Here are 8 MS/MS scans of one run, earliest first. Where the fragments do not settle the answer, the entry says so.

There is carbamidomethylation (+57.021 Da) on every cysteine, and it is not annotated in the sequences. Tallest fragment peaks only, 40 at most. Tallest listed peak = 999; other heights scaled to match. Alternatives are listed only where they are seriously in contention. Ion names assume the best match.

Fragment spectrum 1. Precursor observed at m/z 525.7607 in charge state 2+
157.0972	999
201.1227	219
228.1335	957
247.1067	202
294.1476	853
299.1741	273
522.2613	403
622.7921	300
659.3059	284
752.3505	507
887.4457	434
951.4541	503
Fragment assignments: y4 at 522.2613, y6 +TE at 752.3505, y9 +GAA at 951.4541, b2 +VG at 157.0972, b3 +A at 228.1335, b4 +A at 299.1741
Possible sequences:
- VGAATETE(me)MK [0.75]
- VGAATETEMK(me) [0.05]

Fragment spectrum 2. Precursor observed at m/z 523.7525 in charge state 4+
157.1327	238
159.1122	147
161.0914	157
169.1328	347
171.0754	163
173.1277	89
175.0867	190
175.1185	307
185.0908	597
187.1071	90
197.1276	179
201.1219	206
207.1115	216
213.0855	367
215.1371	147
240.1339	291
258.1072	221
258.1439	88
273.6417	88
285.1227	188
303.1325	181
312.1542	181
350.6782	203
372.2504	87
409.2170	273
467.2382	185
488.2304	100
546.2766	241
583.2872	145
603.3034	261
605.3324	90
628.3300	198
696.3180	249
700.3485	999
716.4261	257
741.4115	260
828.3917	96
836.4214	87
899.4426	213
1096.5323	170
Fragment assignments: y1 +R at 175.1185, y3 +FS at 409.2170, y4 +H at 546.2766, y4^2 at 273.6417, y5 +G at 603.3034, y6 +P at 700.3485, y6^2 at 350.6782, y8 +AQ at 899.4426, a3 at 258.1439
Possible sequences:
- N(deam)AVETSFEKWAQPGHFSR [0.90]
Mods: deamidation on N1 | Precursor mass error: -0.1 ppm | Share of listed intensity explained: 30% | Residues the ladder does not order: N1-W10, A11-Q12, F16-S17

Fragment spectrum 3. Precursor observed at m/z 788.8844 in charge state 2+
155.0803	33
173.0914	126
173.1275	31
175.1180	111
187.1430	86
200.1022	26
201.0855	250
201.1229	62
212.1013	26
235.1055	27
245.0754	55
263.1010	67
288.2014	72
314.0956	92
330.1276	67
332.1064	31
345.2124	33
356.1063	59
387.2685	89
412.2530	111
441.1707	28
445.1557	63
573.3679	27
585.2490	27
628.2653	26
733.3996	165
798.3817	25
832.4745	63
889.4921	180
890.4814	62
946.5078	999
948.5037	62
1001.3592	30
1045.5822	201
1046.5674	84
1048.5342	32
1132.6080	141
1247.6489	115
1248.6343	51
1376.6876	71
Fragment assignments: no ion series assigned
Possible sequences: unassigned

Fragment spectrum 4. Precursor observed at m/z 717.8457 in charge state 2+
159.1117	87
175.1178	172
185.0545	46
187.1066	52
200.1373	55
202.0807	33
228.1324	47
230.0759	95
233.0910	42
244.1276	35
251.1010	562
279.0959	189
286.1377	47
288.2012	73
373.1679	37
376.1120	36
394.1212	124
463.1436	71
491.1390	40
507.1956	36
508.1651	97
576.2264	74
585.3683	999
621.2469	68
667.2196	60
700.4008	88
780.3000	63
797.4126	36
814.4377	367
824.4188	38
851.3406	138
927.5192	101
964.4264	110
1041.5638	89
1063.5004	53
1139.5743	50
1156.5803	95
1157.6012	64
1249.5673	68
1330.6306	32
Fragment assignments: no ion series assigned
Possible sequences: unidentified

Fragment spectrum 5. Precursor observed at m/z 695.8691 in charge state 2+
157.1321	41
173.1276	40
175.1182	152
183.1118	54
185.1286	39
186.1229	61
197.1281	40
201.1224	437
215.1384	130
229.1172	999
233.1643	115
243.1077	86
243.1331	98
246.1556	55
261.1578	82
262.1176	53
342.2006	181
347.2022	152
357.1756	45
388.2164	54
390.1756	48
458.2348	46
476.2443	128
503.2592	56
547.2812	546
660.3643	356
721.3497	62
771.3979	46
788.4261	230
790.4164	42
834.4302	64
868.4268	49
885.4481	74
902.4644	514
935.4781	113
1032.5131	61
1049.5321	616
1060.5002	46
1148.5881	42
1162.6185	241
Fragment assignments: no ion series assigned
Possible sequences: unassigned

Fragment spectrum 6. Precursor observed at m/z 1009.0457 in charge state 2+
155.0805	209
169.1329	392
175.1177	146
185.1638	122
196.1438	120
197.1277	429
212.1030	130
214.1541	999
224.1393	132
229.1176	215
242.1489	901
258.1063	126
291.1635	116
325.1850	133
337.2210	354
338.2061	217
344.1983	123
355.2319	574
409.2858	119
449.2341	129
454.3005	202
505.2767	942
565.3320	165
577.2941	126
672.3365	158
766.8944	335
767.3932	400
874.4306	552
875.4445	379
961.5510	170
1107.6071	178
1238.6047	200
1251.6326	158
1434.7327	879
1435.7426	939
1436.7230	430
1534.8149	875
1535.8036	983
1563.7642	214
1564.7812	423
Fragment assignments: y3 +SGK at 291.1635, y5 +AS at 449.2341, y6 +Q at 577.2941, y11 at 1238.6047, y13 +PV at 1434.7327, y14 +E at 1563.7642, b2 +QI at 242.1489, b3 +L at 355.2319, b4 +V at 454.3005, y8-H2O at 874.4306, b2-H2O at 224.1393, b3-H2O at 337.2210, b3-NH3 at 338.2061, b5-H2O at 565.3320, b10-H2O at 1107.6071, a2 at 214.1541, internal PV-CO at 169.1329, internal PV at 197.1277, internal VE at 229.1176, internal PVF at 344.1983, y13 iso1 at 1435.7426
Possible sequences:
- QILVEPVFAQW(ox)IQASSGK [0.40]

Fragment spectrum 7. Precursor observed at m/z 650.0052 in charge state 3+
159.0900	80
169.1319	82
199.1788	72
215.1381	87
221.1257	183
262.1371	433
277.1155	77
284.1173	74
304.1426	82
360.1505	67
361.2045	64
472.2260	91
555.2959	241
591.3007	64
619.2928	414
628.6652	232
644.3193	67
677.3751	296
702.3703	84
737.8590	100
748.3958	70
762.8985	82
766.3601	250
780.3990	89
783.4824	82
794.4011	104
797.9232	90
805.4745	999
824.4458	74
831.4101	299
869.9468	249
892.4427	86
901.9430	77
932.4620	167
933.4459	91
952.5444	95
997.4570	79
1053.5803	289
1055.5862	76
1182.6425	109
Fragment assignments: no ion series assigned
Possible sequences: not identified

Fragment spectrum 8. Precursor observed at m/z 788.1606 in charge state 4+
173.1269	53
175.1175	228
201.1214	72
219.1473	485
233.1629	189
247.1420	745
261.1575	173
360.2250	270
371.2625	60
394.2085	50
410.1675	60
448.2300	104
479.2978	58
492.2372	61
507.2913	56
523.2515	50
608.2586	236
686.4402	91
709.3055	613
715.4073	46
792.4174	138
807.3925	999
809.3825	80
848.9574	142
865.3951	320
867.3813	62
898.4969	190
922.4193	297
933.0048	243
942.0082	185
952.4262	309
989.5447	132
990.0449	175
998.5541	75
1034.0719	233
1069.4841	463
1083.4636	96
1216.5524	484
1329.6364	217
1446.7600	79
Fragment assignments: y1 +R at 175.1175, y3 +CL at 448.2300, y4 +C at 608.2586, y5 +T at 709.3055, y7 +GV at 865.3951, y8 +S at 952.4262, y9 +M at 1083.4636, b19^2 at 1034.0719
Possible sequences:
- TLKLTTPSFGD(me)LNHLISITMSGVTCCLR [0.25]
- TLK(me)LTTPSFGDLNHLISITMSGVTCCLR [0.10]

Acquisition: The digestion used trypsin. The measurements were made on Q Exactive.